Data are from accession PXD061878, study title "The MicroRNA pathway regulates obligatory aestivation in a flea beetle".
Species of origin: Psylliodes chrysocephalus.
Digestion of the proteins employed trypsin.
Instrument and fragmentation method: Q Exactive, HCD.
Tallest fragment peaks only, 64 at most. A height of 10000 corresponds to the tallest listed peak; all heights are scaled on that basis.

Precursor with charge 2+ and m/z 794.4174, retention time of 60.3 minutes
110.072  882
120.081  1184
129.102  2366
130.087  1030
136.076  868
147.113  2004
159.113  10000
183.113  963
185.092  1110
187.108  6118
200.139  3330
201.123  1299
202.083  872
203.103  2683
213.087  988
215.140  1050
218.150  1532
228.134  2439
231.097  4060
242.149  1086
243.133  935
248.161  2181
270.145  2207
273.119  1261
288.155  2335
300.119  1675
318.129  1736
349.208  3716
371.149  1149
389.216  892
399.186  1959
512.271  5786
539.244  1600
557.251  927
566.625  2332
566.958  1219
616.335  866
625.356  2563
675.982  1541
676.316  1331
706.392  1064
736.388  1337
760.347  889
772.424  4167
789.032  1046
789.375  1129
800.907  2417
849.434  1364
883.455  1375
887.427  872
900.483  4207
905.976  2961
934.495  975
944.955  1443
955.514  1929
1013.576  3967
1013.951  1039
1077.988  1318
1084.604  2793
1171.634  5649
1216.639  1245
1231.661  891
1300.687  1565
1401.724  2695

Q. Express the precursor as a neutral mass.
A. Neutral mass: 1586.820 Da; formula: (m/z − 1.00728) × 2.

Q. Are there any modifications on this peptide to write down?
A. No, nothing to report.

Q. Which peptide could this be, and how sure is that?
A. {"SVTESALQFIYTTK": "99%"}

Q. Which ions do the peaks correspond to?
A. 120.081: immonium F | 129.102: y(1)-H2O | 130.087: y(1)-NH3 | 136.076: immonium Y | 147.113: y(1) | 159.113: a(2) | 183.113: VT-H2O internal | 185.092: TT-H2O internal | 187.108: b(2) | 201.123: VT internal | 203.103: TT internal | 213.087: TE-H2O internal | 231.097: TE internal | 242.149: LQ internal | 248.161: y(2) | 270.145: b(3)-H2O | 288.155: b(3) | 300.119: TES-H2O internal | 318.129: TES internal | 349.208: y(3) | 389.216: LQF internal | 399.186: b(4)-H2O | 512.271: y(4) | 557.251: b(6)-H2O | 625.356: y(5) | 772.424: y(6) | 883.455: y(7)-NH3 | 900.483: y(7) | 1084.604: y(9) | 1171.634: y(10) | 1300.687: y(11) | 1401.724: y(12)

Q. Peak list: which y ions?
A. y1, y2, y3, y4, y5, y6, y7, y9, y10, y11 and y12.

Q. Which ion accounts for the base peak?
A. The identity of the m/z 159.113 peak is a(2): the first 2 residues (SV), charge 1+, minus CO.

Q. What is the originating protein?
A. Talin-2 (PSYICH_LOCUS14856, A0A9P0D632), residues 1782 to 1795.